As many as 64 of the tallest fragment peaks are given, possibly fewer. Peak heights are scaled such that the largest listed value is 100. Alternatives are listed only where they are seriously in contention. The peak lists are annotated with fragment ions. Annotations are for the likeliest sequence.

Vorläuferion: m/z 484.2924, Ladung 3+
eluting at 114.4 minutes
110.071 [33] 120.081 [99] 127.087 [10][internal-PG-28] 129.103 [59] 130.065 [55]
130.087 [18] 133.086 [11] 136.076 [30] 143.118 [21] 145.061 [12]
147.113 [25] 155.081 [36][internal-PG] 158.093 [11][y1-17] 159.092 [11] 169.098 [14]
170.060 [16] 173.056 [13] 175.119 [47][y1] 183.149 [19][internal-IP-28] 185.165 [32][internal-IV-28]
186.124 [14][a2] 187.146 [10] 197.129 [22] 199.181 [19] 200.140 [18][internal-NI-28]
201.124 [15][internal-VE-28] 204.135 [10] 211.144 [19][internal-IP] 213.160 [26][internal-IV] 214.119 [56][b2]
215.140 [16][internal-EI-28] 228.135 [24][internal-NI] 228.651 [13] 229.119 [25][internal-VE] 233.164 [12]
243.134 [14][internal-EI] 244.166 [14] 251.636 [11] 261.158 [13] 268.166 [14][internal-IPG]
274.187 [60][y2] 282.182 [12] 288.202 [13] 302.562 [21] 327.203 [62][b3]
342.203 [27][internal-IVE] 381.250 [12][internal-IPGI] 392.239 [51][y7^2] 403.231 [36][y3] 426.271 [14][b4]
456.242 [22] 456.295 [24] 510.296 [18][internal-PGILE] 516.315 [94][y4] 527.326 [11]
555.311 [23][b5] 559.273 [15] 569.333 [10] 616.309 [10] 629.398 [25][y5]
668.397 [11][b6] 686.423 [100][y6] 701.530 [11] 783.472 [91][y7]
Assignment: VNIVEIPGILEVR 99%
Formula: C66H115N17O19
Intensity explained: 60%
Bond coverage: 11 of 12
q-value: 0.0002
Precursor neutral mass: 1449.855 Da
Stretches of unproven order: V1-N2

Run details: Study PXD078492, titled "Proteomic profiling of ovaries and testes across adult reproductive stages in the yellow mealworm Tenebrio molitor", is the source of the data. Sampled organism(s): Tenebrio molitor. The sample: material: ovary; time: 1 days post-eclosion. The digestion used trypsin. Recorded with HCD fragmentation (instrument: Q Exactive HF).